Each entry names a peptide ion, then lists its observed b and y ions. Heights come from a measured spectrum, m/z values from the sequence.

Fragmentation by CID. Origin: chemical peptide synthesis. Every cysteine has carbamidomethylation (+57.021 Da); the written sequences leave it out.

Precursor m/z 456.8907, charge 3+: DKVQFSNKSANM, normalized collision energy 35
150.058/0.050 [y1]
244.129/0.030 [b2]
264.101/0.020 [y2]
309.666/0.040 [b5++]
332.658/0.010 [y6++]
343.198/0.010 [b3]
353.182/0.100 [b6++]
376.174/0.030 [y7++]
410.203/0.020 [b7++]
422.170/0.030 [y4]
449.708/0.010 [y8++]
471.256/0.040 [b4]
474.251/0.020 [b8++]
513.737/0.020 [y9++]
517.767/0.020 [b9++]
550.265/0.040 [y5]
553.285/0.100 [b10++]
563.271/0.130 [y10++]
610.307/1.000 [b11++]
618.325/0.070 [b5]
627.319/0.010 [y11++]
664.308/0.070 [y6]
751.340/0.020 [y7]

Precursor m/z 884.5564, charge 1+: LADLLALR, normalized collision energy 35
300.155/0.040 [b3]
359.240/0.010 [y3]
413.239/0.050 [b4]
472.324/0.020 [y4]
526.324/0.070 [b5]
585.408/1.000 [y5]
597.361/0.070 [b6]
700.435/0.060 [y6]
710.445/0.020 [b7]

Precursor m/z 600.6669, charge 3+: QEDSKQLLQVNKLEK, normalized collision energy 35
195.123/0.021 [y3++]
258.108/0.125 [b2]
276.155/0.104 [y2]
316.192/0.021 [y5++]
365.727/0.104 [y6++]
373.135/0.042 [b3]
389.239/0.146 [y3]
415.206/0.021 [b7++]
429.756/0.188 [y7++]
460.167/0.042 [b4]
471.748/0.062 [b8++]
486.298/0.312 [y8++]
517.334/0.104 [y4]
535.777/0.042 [b9++]
542.840/0.188 [y9++]
585.312/0.062 [b10++]
606.869/0.229 [y10++]
631.377/0.521 [y5]
642.333/0.042 [b11++]
670.917/0.208 [y11++]
706.381/0.042 [b12++]
714.433/0.604 [y12++]
716.321/0.021 [b6]
730.446/0.875 [y6]
762.923/0.083 [b13++]
771.946/0.688 [y13++]
827.444/0.792 [b14++]
829.405/0.042 [b7]
836.467/0.167 [y14++]
858.504/1.000 [y7]
942.489/0.021 [b8]
971.588/0.208 [y8]
1084.672/0.062 [y9]

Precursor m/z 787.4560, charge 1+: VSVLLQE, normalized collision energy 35
276.119/0.150 [y2]
286.176/0.030 [b3]
389.203/0.290 [y3]
399.260/0.180 [b4]
502.287/0.260 [y4]
512.344/0.730 [b5]
601.356/0.200 [y5]
640.403/1.000 [b6]
688.388/0.070 [y6]

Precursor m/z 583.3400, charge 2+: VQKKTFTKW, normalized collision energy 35
205.097/0.030 [y1]
228.134/0.120 [b2]
333.192/0.050 [y2]
356.229/0.020 [b3]
434.240/0.030 [y3]
469.777/0.090 [y7++]
481.295/1.000 [b8++]
484.324/0.040 [b4]
533.806/0.060 [y8++]
682.356/0.090 [y5]
732.440/0.040 [b6]
810.451/0.180 [y6]
833.488/0.090 [b7]
938.546/0.270 [y7]
961.583/0.060 [b8]

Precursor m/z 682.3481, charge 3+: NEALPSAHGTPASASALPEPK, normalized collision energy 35
244.166/0.090 [y2]
315.130/0.150 [b3]
410.701/0.060 [b8++]
428.214/0.110 [b4]
470.261/0.090 [y4]
489.736/0.020 [b10++]
525.267/0.040 [b5]
534.290/0.120 [y11++]
573.781/0.030 [b12++]
583.345/0.070 [y5]
584.814/0.020 [y12++]
612.299/0.010 [b6]
617.297/0.030 [b13++]
652.815/0.070 [b14++]
654.382/0.210 [y6]
696.331/0.040 [b15++]
731.850/0.060 [b16++]
741.414/0.090 [y7]
788.392/0.150 [b17++]
809.415/1.000 [y17++]
812.451/0.040 [y8]
865.957/0.270 [y18++]
899.483/0.050 [y9]
901.476/0.690 [y19++]
949.966/0.020 [b20++]
970.520/0.030 [y10]
978.464/0.060 [b10]
1067.573/0.030 [y11]

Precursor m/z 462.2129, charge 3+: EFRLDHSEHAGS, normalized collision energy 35
163.071/0.062 [y2]
234.108/0.062 [y3]
362.654/0.375 [y7++]
399.698/0.625 [b6++]
420.168/0.125 [y8++]
433.219/0.250 [b3]
443.214/0.188 [b7++]
500.210/0.062 [y5]
507.736/0.125 [b8++]
554.760/0.062 [y10++]
576.265/1.000 [b9++]
587.242/0.500 [y6]
611.784/0.312 [b10++]
640.294/0.375 [b11++]
661.330/0.312 [b5]

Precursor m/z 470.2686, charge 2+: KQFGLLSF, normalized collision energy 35
166.086/0.440 [y1]
253.118/0.750 [y2]
257.161/0.050 [b2]
344.213/0.020 [b6++]
366.202/0.450 [y3]
387.729/0.170 [b7++]
404.229/0.150 [b3]
461.251/0.640 [b4]
479.286/0.010 [y4]
536.308/0.110 [y5]
574.335/0.680 [b5]
683.376/0.200 [y6]
687.419/1.000 [b6]
774.451/0.800 [b7]

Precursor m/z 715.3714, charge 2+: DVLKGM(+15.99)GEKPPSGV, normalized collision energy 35
215.103/0.041 [b2]
328.187/0.055 [b3]
357.195/0.041 [y7++]
359.193/0.096 [y4]
456.282/0.781 [b4]
513.303/0.041 [b5]
536.279/0.014 [b10++]
551.782/0.425 [y11++]
584.340/0.247 [y6]
608.324/0.479 [y12++]
628.321/0.055 [b12++]
656.832/0.151 [b13++]
657.858/0.356 [y13++]
660.339/0.110 [b6]
770.404/0.205 [y8]
846.403/0.082 [b8]
917.440/0.096 [y9]
974.498/1.000 [b9]
1071.550/0.027 [b10]
1102.556/0.082 [y11]
1215.640/0.014 [y12]

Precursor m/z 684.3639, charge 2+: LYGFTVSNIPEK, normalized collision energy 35
276.155/0.020 [y2]
277.155/0.160 [b2]
334.176/0.120 [b3]
344.187/0.020 [y6++]
373.208/1.000 [y3]
444.245/0.030 [y8++]
481.245/0.100 [b4]
486.292/0.130 [y4]
517.779/0.030 [y9++]
582.292/0.120 [b5]
600.335/0.140 [y5]
627.822/0.120 [y11++]
687.367/0.030 [y6]
768.393/0.050 [b7]
786.436/0.300 [y7]
882.436/0.060 [b8]
887.483/0.580 [y8]
995.520/0.630 [b9]
1034.552/0.090 [y9]
1091.573/0.770 [y10]
1092.572/0.360 [b10]
1221.615/0.080 [b11]
1254.636/0.020 [y11]

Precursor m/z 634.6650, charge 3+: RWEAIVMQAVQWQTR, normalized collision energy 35
272.137/0.020 [b4++]
276.167/0.210 [y2]
295.656/0.020 [y4++]
328.679/0.020 [b5++]
343.188/0.020 [b2]
359.685/0.090 [y5++]
378.214/0.040 [b6++]
404.225/0.240 [y3]
409.219/0.120 [y6++]
443.734/0.100 [b7++]
444.738/0.080 [y7++]
472.230/0.040 [b3]
507.763/0.160 [b8++]
508.767/0.120 [y8++]
543.267/1.000 [b4]
574.287/0.180 [y9++]
590.305/0.690 [y4]
592.816/0.610 [b10++]
623.822/0.330 [y10++]
656.352/0.330 [b5]
680.364/0.020 [y11++]
715.882/0.040 [y12++]
718.363/0.520 [y5]
749.885/0.430 [b12++]
755.420/0.240 [b6]
780.404/0.060 [y13++]
813.914/0.260 [b13++]
817.432/0.320 [y6]
864.438/0.310 [b14++]
873.443/0.050 [y14++]
886.460/0.120 [b7]
888.469/0.190 [y7]
1014.519/0.060 [b8]
1016.527/0.050 [y8]
1085.556/0.130 [b9]
1184.625/0.050 [b10]
1312.683/0.020 [b11]

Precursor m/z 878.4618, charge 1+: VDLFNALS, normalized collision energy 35
475.255/0.010 [b4]
551.282/0.010 [y5]
589.298/0.040 [b5]
660.335/0.290 [b6]
664.366/0.030 [y6]
773.419/1.000 [b7]
779.393/0.010 [y7]

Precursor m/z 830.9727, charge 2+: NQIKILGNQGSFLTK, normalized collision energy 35
243.109/0.069 [b2]
248.160/0.034 [y2]
356.193/0.287 [b3]
361.245/0.046 [y3]
384.242/0.023 [b7++]
390.716/0.023 [y7++]
441.264/0.023 [b8++]
447.738/0.023 [y8++]
476.248/0.023 [y9++]
484.288/0.080 [b4]
505.293/0.023 [b9++]
508.313/0.080 [y4]
532.790/0.023 [y10++]
533.804/0.034 [b10++]
577.320/0.034 [b11++]
589.332/0.023 [y11++]
595.345/0.069 [y5]
597.372/0.333 [b5]
652.366/0.184 [y6]
653.380/0.195 [y12++]
707.396/0.057 [b13++]
710.456/0.701 [b6]
757.920/0.276 [b14++]
767.477/0.241 [b7]
773.951/0.310 [y14++]
780.425/0.207 [y7]
881.520/0.092 [b8]
894.468/0.172 [y8]
951.489/1.000 [y9]
1009.579/0.149 [b9]
1064.573/0.828 [y10]
1066.600/0.057 [b10]
1153.632/0.057 [b11]
1177.658/0.667 [y11]
1300.701/0.080 [b12]
1305.753/0.368 [y12]
1413.785/0.080 [b13]
1418.837/0.138 [y13]
1514.833/0.080 [b14]